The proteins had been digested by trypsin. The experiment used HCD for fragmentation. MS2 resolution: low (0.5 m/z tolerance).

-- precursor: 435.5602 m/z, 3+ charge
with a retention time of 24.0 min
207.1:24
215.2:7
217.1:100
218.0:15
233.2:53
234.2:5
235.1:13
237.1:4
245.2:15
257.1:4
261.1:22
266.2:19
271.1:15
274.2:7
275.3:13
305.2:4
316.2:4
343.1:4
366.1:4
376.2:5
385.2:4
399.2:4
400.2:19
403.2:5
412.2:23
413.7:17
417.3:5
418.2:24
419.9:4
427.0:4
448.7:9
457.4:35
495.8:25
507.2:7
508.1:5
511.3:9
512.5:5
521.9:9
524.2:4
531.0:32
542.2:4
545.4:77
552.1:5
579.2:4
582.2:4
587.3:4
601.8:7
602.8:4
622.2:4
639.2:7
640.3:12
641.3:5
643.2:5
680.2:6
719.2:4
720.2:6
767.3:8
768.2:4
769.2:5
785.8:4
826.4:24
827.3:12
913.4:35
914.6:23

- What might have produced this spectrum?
  MLFSGEEVHKK
Assignment confidence: almost certain

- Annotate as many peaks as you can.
  207.1 -> y3 2+, 217.1 -> a2, 245.2 -> b2, 275.3 -> y2, 385.2 -> y6 2+, 412.2 -> y3, 413.7 -> y7 2+, 448.7 -> y8-NH3 2+ or y8-H2O 2+, 457.4 -> y8 2+, 511.3 -> y4, 521.9 -> y9-H2O 2+, 531.0 -> y9 2+, 587.3 -> y10 2+, 640.3 -> y5, 641.3 -> y5 iso1, 826.4 -> y7, 827.3 -> y7 iso1, 913.4 -> y8, 914.6 -> y8 iso1